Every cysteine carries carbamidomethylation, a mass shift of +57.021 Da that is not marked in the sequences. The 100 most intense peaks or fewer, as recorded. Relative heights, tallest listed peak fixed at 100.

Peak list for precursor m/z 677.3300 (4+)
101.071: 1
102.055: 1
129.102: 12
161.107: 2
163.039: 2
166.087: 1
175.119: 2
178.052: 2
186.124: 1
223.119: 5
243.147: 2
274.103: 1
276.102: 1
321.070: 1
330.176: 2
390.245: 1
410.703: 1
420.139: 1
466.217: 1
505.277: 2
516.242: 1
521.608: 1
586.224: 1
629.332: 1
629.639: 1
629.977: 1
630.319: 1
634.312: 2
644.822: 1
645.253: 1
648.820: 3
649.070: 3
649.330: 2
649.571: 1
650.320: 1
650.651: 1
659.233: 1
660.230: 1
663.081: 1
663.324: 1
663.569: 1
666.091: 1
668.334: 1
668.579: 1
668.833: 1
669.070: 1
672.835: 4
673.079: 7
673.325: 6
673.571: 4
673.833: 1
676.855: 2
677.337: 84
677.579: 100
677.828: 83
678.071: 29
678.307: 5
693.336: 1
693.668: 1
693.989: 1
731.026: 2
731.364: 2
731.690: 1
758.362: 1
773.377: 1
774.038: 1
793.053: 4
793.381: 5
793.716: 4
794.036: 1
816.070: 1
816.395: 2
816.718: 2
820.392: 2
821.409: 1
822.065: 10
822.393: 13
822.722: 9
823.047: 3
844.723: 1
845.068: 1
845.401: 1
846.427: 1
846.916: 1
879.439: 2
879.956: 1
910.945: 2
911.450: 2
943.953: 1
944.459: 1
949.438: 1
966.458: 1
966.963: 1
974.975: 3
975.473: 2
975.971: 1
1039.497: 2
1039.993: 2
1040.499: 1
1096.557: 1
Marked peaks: 101.071 = Q immonium, 102.055 = E immonium, 175.119 = y1, 186.124 = internal GK, 243.147 = b3, 274.103 = internal SGE, 330.176 = b4, 390.245 = y3, 410.703 = y6^2+, 466.217 = y7-18^2+, 505.277 = y4, 516.242 = b6, 521.608 = y12^3+, 629.332 = b7, 629.639 = b17^3+, 629.977 = b17^3+ isotope, 630.319 = y10-18^2+, 634.312 = y5, 648.820 = y21^4+, 649.070 = y21^4+ isotope, 650.320 = y15^3+, 650.651 = y15^3+ isotope, 663.081 = y22^4+, 672.835 = precursor-18^4+, 673.079 = precursor-17^4+, 673.325 = precursor-17^4+ isotope, 673.571 = precursor-17^4+ 2nd isotope, 693.336 = y16^3+, 693.668 = y16^3+ isotope, 731.026 = y17^3+, 731.364 = y17^3+ isotope, 758.362 = b8, 774.038 = y18^3+, 793.053 = y19^3+, 793.381 = y19^3+ isotope, 793.716 = y19^3+ 2nd isotope, 820.392 = y6, 822.065 = y20^3+, 822.393 = y20^3+ isotope, 822.722 = y20^3+ 2nd isotope, 844.723 = b22^3+, 846.427 = y13^2+, 879.439 = b16^2+, 910.945 = y14^2+, 911.450 = y14^2+ isotope, 943.953 = b17^2+, 944.459 = b17^2+ isotope, 949.438 = y7, 966.458 = y15-17^2+, 966.963 = y15-17^2+ isotope, 974.975 = y15^2+, 975.473 = y15^2+ isotope, 975.971 = y15^2+ 2nd isotope, 1039.497 = y16^2+, 1039.993 = y16^2+ isotope, 1040.499 = y16^2+ 2nd isotope
Possible sequences:
  GGKSGELEQEEERLSKEWEDSKR | high, 99%
Mods: none
Elemental formula: C112H180N34O44
Matched intensity: 26%
Cleavages seen: 17 of 22
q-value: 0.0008
Protein: Chromogranin-A (CHGA, P10645)
Residues: 319-341
Protein's organism: Homo sapiens
Precursor neutral mass: 2705.291 Da

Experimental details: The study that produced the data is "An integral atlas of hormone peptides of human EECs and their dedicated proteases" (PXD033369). The sample analysed here came from Homo sapiens. Sample details: genotype: CPE knockout. Protease: none. MS/MS acquired on Orbitrap Exploris 480.